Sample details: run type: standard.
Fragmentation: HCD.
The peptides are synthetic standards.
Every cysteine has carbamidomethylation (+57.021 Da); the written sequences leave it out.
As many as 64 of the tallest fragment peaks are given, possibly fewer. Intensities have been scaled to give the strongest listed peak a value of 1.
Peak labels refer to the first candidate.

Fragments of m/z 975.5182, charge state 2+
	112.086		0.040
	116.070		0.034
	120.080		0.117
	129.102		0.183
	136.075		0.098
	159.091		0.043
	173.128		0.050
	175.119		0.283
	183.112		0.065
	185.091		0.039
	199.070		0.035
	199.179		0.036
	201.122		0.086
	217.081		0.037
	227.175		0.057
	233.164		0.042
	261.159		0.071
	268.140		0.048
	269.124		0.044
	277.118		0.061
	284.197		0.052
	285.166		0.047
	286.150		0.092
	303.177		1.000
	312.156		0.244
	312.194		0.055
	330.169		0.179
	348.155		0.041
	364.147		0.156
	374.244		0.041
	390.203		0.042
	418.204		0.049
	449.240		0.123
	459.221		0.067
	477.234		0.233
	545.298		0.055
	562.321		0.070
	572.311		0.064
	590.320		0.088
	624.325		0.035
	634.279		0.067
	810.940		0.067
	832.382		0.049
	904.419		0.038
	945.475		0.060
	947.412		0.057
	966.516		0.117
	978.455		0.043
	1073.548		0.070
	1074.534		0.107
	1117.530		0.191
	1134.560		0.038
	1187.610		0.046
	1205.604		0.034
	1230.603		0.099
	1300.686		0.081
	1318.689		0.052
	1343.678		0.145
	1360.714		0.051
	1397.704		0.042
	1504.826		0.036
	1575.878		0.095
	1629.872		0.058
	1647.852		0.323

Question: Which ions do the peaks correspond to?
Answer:
y1 +R	175.119
y2 +Q	303.177
y3 +D	418.204
y5 +SE	634.279
y10	1134.560
y11(2+) +L	624.325
y12 +L	1360.714
y14(2+) +FI	810.940
b2 +LS	201.122
b3 +E	330.169
b4 +F	477.234
b5 +I	590.320
b15	1647.852
y2-18	285.166
y2-17	286.150
y8-17	947.412
y10-17	1117.530
y11-17	1230.603
y12-17	1343.678
b2-18	183.112
b3-18	312.156
b4-18	459.221
b5-18	572.311
b15-18	1629.872
a2	173.128
a4	449.240
a5	562.321
precursor-18(2+)	966.516
internal-SE-18	199.070
internal-IL-28	199.179
internal-SE	217.081
internal-IL	227.175
internal-FI-28	233.164
internal-FI	261.159
internal-EF	277.118
internal-LLG	284.197
internal-SEF	364.147
internal-FIL	374.244
internal-EFI	390.203
imm. R-17	112.086
imm. F	120.080

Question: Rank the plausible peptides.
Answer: LSEFILLGLSSRSEDQR (confidence 99%)